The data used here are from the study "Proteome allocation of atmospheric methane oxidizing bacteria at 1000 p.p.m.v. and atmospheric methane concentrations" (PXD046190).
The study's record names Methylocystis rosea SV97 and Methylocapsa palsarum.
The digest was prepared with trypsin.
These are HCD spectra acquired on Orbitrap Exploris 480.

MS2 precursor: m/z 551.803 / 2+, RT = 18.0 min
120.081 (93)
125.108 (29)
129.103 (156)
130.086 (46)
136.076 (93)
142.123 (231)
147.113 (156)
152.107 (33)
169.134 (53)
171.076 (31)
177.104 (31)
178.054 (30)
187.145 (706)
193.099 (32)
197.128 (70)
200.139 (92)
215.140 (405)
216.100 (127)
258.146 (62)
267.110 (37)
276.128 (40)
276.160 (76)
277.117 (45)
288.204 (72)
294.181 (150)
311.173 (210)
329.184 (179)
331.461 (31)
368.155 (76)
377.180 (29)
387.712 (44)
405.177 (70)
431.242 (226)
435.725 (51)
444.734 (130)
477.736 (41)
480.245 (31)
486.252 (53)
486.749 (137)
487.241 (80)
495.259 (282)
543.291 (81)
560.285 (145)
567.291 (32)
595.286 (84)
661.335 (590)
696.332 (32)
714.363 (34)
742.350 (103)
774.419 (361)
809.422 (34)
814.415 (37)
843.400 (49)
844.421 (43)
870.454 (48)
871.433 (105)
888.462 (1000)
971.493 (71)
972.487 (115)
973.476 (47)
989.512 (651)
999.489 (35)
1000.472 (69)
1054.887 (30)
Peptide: ITNLTEHFK, 0.99
Chemical formula: C50H79N13O15 | Theoretical neutral mass: 1101.5819 Da | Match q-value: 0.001 | Precursor neutral mass: 1101.591 Da
Fragment assignments: 147.113 is y1 | 294.181 is y2 | 431.242 is y3 | 560.285 is y4 | 661.335 is y5 | 774.419 is y6 | 387.712 is y6++ | 888.462 is y7 | 444.734 is y7++ | 989.512 is y8 | 495.259 is y8++ | 215.140 is b2 | 329.184 is b3 | 809.422 is b7 | 129.103 is y1-H2O | 130.086 is y1-NH3 | 870.454 is y7-H2O | 871.433 is y7-NH3 | 435.725 is y7-H2O++ | 971.493 is y8-H2O | 972.487 is y8-NH3 | 486.252 is y8-H2O++ | 486.749 is y8-NH3++ | 197.128 is b2-H2O | 311.173 is b3-H2O | 187.145 is a2 | 543.291 is precursor-NH3++ | 216.100 is int. TN | 267.110 is int. EH | 120.081 is imm F